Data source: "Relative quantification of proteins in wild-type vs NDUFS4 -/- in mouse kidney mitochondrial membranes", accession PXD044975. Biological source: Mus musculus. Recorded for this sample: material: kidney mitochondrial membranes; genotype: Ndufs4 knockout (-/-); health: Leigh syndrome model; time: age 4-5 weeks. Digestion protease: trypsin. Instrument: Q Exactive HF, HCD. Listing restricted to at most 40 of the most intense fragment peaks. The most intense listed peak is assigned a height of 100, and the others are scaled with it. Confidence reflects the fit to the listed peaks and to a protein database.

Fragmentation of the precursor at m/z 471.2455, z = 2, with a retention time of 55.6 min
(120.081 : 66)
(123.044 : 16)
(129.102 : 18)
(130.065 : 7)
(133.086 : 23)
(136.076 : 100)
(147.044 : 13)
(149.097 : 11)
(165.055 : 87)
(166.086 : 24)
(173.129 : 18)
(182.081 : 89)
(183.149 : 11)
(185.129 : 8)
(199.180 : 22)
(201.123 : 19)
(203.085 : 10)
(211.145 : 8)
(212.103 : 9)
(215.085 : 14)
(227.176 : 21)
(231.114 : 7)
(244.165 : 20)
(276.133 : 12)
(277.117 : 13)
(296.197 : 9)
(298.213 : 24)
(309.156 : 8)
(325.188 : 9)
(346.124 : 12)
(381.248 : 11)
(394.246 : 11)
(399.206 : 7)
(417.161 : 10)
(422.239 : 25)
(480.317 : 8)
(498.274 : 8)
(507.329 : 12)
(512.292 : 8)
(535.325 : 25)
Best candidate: no peptide assigned